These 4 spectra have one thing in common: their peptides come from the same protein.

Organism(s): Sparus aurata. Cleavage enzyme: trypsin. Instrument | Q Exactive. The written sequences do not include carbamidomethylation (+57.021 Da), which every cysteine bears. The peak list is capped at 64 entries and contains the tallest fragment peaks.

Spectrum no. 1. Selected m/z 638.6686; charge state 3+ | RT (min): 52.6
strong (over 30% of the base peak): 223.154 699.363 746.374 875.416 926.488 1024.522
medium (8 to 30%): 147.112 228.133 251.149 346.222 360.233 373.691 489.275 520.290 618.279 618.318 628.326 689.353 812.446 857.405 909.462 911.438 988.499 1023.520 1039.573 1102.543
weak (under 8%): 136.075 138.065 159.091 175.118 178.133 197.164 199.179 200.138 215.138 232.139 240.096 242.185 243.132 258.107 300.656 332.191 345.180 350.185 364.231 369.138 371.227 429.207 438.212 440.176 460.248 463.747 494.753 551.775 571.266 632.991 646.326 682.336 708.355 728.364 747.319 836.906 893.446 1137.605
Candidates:
- KLEQEALNLEGAEEGRK | very strong
Fragment annotation: 147.112 = y1 | 200.138 = internal LN-CO | 215.138 = internal LE-CO | 228.133 = internal LN | 240.096 = internal EQ-H2O | 242.185 = b2 | 243.132 = internal LE | 258.107 = internal EQ | 300.656 = y5-H2O++ | 345.180 = y6++ | 350.185 = b6++ | 360.233 = y3 | 371.227 = b3 | 373.691 = y7++ | 429.207 = y8-H2O++ | 438.212 = y8++ | 463.747 = b8++ | 489.275 = y4 | 494.753 = y9++ | 520.290 = b9++ | 551.775 = y10++ | 618.318 = y5 | 628.326 = b5 | 632.991 = precursor-NH3+++ | 682.336 = b6-NH3 | 689.353 = y6 | 699.363 = b6 | 708.355 = y13++ | 728.364 = y7-H2O | 746.374 = y7 | 812.446 = b7 | 836.906 = y15++ | 857.405 = y8-H2O | 875.416 = y8 | 893.446 = y16++ | 909.462 = b8-NH3 | 926.488 = b8 | 988.499 = y9 | 1039.573 = b9 | 1102.543 = y10

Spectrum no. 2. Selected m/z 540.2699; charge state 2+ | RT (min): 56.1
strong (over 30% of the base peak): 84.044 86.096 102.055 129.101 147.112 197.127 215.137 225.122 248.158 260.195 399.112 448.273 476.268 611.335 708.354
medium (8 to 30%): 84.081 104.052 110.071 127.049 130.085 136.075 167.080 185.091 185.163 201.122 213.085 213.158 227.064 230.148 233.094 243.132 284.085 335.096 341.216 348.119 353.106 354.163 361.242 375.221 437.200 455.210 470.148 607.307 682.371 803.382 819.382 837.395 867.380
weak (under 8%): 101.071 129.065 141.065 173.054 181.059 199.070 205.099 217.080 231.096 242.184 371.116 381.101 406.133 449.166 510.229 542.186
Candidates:
- ELETMTDLK | very strong
Fragment annotation: 84.044 = immonium E-H2O | 84.081 = immonium K-NH3 | 86.096 = immonium L/I | 102.055 = a1 | 104.052 = immonium M | 129.101 = y1-H2O | 130.085 = y1-NH3 | 147.112 = y1 | 199.070 = internal TD-H2O | 205.099 = internal TM-CO | 213.085 = internal ET-H2O | 215.137 = a2 | 217.080 = internal TD | 225.122 = b2-H2O | 231.096 = internal ET | 233.094 = internal TM | 242.184 = y2-H2O | 243.132 = b2 | 260.195 = y2 | 348.119 = internal MTD | 354.163 = b3-H2O | 375.221 = y3 | 449.166 = internal TMTD | 455.210 = b4-H2O | 476.268 = y4 | 607.307 = y5 | 708.354 = y6 | 819.382 = y7-H2O | 837.395 = y7

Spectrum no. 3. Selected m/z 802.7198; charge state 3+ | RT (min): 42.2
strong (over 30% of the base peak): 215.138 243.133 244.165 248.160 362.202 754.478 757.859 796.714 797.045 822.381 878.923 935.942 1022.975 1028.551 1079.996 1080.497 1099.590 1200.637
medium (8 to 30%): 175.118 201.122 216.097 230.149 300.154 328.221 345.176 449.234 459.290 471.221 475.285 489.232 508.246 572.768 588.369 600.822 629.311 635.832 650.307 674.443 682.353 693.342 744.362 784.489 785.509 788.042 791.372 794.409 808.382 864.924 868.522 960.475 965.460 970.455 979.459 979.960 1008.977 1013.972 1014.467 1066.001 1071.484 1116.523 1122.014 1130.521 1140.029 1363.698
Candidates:
- RQTQTERDELQEEINSSNTK | very strong
Fragment annotation: 215.138 = internal EL-CO | 216.097 = internal NT | 230.149 = y2-H2O | 243.133 = internal EL | 248.160 = y2 | 345.176 = y3-NH3 | 362.202 = y3 | 449.234 = y4 | 508.246 = b8++ | 572.768 = b9++ | 629.311 = b10++ | 650.307 = y6 | 693.342 = b11++ | 744.362 = b6 | 757.859 = b12++ | 796.714 = precursor-H2O+++ | 797.045 = precursor-NH3+++ | 822.381 = b13++ | 878.923 = b14++ | 935.942 = b15++ | 970.455 = b16-H2O++ | 979.459 = b16++ | 979.960 = b16++ M+1 | 1013.972 = b17-H2O++ | 1014.467 = b17-NH3++ | 1022.975 = b17++ | 1071.484 = b18-NH3++ | 1079.996 = b18++ | 1080.497 = b18++ M+1 | 1116.523 = y19-H2O++ | 1122.014 = b19-NH3++ | 1130.521 = b19++

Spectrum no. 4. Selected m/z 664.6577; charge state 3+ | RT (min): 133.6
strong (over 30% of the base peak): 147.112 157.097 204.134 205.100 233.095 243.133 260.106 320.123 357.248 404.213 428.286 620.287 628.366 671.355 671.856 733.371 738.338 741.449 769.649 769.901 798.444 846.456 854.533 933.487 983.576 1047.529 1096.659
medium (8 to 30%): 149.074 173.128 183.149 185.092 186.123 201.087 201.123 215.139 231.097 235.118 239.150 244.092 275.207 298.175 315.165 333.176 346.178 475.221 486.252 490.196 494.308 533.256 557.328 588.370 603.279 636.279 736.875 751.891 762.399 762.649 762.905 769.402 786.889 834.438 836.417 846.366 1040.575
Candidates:
- MQTELENVNSLLSEAEGK | very strong
Fragment annotation: 147.112 = y1 | 186.123 = y2-H2O | 204.134 = y2 | 260.106 = b2 | 315.165 = y3-H2O | 333.176 = y3 | 404.213 = y4 | 490.196 = b4 | 533.256 = y5 | 603.279 = b5 | 620.287 = y6 | 733.371 = y7 | 751.891 = y14++ | 846.366 = b7 | 846.456 = y8 | 933.487 = y9 | 1047.529 = y10

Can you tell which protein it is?
Myosin-9 (MYH9, A0A671YDP7).